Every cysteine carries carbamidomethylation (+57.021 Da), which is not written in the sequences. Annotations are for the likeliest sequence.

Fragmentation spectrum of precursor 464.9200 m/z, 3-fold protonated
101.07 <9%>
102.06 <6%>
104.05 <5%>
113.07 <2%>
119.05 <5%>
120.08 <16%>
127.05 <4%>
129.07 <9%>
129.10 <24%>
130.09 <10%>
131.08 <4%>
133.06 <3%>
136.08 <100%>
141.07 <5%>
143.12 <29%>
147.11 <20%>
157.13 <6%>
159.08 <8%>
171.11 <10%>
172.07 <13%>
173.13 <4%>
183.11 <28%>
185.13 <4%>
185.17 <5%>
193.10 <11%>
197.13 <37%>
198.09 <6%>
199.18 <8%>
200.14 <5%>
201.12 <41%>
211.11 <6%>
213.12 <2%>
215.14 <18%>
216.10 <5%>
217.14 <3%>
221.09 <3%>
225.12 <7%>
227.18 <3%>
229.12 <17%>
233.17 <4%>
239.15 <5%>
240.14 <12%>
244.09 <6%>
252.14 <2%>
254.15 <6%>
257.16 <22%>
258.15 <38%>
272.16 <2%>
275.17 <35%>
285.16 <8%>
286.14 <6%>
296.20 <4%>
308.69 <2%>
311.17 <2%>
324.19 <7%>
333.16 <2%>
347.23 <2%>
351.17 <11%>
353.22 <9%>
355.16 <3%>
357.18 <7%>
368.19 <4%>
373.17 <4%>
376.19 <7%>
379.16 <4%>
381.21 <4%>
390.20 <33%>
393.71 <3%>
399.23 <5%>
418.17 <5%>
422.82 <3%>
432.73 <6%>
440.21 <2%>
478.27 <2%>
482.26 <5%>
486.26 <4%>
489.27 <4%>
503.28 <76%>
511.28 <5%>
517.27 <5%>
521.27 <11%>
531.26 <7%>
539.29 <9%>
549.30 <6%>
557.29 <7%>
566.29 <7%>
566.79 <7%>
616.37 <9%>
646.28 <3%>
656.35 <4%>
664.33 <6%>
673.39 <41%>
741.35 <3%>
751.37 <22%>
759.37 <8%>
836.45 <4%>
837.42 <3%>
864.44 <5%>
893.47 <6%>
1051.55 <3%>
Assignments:
| m/z | ion |
|---|---|
| 136.08 | immonium Y |
| 503.28 | y4 |
| 201.12 | a2 |
| 673.39 | y6 |
| 258.15 | y2-NH3 |
| 275.17 | y2 |
| 390.20 | y3 |
| 143.12 | internal IG-CO |
| 129.10 | y1-H2O |
| 257.16 | y2-H2O |
| 147.11 | y1 |
| 229.12 | b2 |
| 193.10 | internal GY-CO |
| 130.09 | y1-NH3 |
| 171.11 | internal IG |
| 539.29 | b6-H2O |
| 101.07 | immonium Q |
| 616.37 | y5 |
| 199.18 | internal IL-CO |
| 759.37 | b8-H2O |
| 159.08 | internal GT |
| 557.29 | b6 |
| 357.18 | internal LDQ |
| 324.19 | b3-H2O |
| 244.09 | internal DQ |
| 198.09 | internal GTG-H2O |
| 211.11 | b2-H2O |
| 102.06 | a1 |
| 893.47 | y8 |
| 254.15 | internal IGT-H2O |
| 517.27 | y10-H2O^2 |
| 482.26 | b5-H2O |
| 141.07 | internal GT-H2O |
| 399.23 | b4 |
| 216.10 | internal GTG |
| 381.21 | b4-H2O |
| 131.08 | internal GT-CO |
| 379.16 | internal GTGY |
| 836.45 | y7 |
| 486.26 | y4-NH3 |
| 373.17 | y3-NH3 |
| 1051.55 | y10 |
| 221.09 | internal GY |
| 227.18 | internal IL |
| 272.16 | internal IGT |
| 252.14 | y4^2 |
| 308.69 | y5^2 |
Peptide candidates:
#1 EVIGTGYGILDQK, 0.99
Mods: none; Chemical formula: C62H101N15O21; Source protein: Protein canopy homolog 3 (CNPY3, Q9BT09); Residues: 71-83; Species: Homo sapiens; Neutral mass: 1391.738 Da; Stretches of unproven order: E1-V2

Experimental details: Taxonomy: Homo sapiens. The sample: material: colorectal tissue, microdissected cells (FFPE); clinical group: adenoma. The digesting enzyme was trypsin. The fragments were produced by HCD.